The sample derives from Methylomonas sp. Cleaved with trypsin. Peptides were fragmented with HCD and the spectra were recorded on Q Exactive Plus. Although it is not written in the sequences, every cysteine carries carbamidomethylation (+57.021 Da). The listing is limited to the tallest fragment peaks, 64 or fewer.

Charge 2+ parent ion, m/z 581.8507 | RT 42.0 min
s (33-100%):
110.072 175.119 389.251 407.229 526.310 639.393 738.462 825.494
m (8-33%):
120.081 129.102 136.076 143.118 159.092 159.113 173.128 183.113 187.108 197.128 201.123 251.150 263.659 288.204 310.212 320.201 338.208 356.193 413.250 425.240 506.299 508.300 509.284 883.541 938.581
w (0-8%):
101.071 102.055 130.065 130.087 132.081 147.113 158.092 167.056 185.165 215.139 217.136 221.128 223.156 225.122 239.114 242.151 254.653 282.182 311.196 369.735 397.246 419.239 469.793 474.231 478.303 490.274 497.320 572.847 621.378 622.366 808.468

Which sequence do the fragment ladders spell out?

The neutral mass of the precursor (m/z 581.8507, 2+) is 1161.687 Da.

In the y series, reading runs from the C-terminus and begins at water plus a proton (19.018):
y1 175.119: +156.101 = R
y2 288.204: +113.085 = L/I
y3 389.251: +101.047 = T
y4 526.310: +137.059 = H
y5 639.393: +113.083 = L/I
y6 738.462: +99.069 = V
y7 825.494: +87.032 = S
y8 938.581: +113.087 = L/I
Gap from the last y ion to MH+: 224.11 = an unread stretch

Take a proton (1.007) as the start and read the b series from the N-terminus:
b? 225.122: +224.115 = an unread stretch
b? 338.208: +113.086 = L/I
b? 425.240: +87.032 = S

The steps fix <224.115>LSVLHTLR, where a mass stands for residues that they leave open. L stands for leucine or isoleucine, which have the same mass.

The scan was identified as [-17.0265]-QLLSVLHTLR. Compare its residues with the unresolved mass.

224.115: [-17.0265]-QL, 224.116 by calculation
Whole peptide: calculated 1161.687 Da, measured 1161.687.

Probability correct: 99%
Peak annotations: 639.393 (y5), 526.310 (y4), 825.494 (y7), 407.229 (b4-H2O), 175.119 (y1), 110.072 (imm H), 738.462 (y6), 389.251 (y3), 338.208 (b3), 425.240 (b4), 197.128 (a2), 183.113 (int(LS-H2O)), 159.113 (int(SV-CO)), 413.250 (y7++), 251.150 (int(LH)), 173.128 (int(LS-CO)), 201.123 (int(LS)), 320.201 (y5++), 288.204 (y2), 506.299 (b5-H2O), 508.300 (y4-H2O), 187.108 (int(SV)), 509.284 (y4-NH3), 938.581 (y8), 310.212 (a3), 397.246 (a4), 158.092 (y1-NH3), 311.196 (y5-H2O++), 225.122 (b2), 469.793 (y8++), 239.114 (int(HT)), 622.366 (y5-NH3), 808.468 (y7-NH3), 621.378 (y5-H2O), 369.735 (y6++), 101.071 (imm Q), 215.139 (int(TL)), 223.156 (int(LH-CO)), 572.847 (parent-H2O++)